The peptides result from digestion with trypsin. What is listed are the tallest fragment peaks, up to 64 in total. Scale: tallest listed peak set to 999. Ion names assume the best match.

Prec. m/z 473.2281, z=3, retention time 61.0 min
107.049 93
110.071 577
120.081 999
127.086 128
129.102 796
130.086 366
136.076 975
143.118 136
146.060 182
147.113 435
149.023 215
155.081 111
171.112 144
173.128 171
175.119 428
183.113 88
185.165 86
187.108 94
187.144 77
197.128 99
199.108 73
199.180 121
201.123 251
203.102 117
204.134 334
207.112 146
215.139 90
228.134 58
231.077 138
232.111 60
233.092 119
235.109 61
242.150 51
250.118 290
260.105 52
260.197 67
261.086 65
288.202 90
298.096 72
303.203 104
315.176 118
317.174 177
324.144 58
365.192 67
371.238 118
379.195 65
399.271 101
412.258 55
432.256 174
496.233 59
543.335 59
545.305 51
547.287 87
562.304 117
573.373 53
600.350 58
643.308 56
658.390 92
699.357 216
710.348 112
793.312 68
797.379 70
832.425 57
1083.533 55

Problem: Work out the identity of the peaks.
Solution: 147.11 [y1]; 204.13 [y2]; 303.20 [y3]; 562.30 [y5]; 699.36 [y6]; 1083.53 [y9]; 129.10 [y1-H2O]; 130.09 [y1-NH3]; 187.11 [y2-NH3]; 643.31 [y11-H2O²⁺]; 260.11 [b2-H2O]; 261.09 [b2-NH3]; 250.12 [a2]; 496.23 [internal HC[Carbamidomethyl]VV]; 110.07 [H immonium]; 136.08 [Y immonium]

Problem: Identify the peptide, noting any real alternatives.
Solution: NYGPTWHC[Carbamidomethyl]VVGK 99%

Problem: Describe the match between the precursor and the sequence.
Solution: A theoretical m/z of 473.2276 puts the error at +1.1 ppm.

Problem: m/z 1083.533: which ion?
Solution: Ion: y9. m/z: 1083.533. Corresponds to the last 9 residues (PTWHCVVGK), charge 1+.

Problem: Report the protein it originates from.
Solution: Dynein light chain (A0A5K4F8Q6), residues 49 to 60.